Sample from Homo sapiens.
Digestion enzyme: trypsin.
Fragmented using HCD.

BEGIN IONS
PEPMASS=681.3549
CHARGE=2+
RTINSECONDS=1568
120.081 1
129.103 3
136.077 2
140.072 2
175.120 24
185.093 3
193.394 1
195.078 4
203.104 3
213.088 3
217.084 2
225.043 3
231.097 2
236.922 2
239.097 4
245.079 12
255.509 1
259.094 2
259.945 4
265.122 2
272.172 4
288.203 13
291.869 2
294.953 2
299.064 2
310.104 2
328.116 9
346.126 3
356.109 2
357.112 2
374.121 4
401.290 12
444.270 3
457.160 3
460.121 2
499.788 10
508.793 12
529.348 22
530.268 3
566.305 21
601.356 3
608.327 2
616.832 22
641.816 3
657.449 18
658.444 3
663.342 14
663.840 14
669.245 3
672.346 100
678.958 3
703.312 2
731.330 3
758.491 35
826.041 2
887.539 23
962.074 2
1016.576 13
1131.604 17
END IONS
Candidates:
#1 ETDEETKQILR (confidence 0.99)
Modified residues: none | Formula: C56H96N16O23 | Error: +8.7 ppm | Cleavages seen: 10 of 10 | Protein: DNA-directed RNA polymerase III subunit RPC4 (POLR3D, P05423) | Residues: 146-156 | Residues the ladder does not order: none
Peak annotations: 175.120 = y1, 288.203 = y2, 401.290 = y3, 529.348 = y4, 657.449 = y5, 758.491 = y6, 887.539 = y7, 444.270 = y7²⁺, 1016.576 = y8, 508.793 = y8²⁺, 1131.604 = y9, 566.305 = y9²⁺, 616.832 = y10²⁺, 231.097 = b2, 346.126 = b3, 499.788 = y8-H2O²⁺, 213.088 = b2-H2O, 328.116 = b3-H2O, 457.160 = b4-H2O, 203.104 = a2, 672.346 = p-H2O²⁺, 217.084 = internal-TD, 245.079 = internal-DE, 259.094 = internal-EE, 356.109 = internal-DEE-H2O, 374.121 = internal-DEE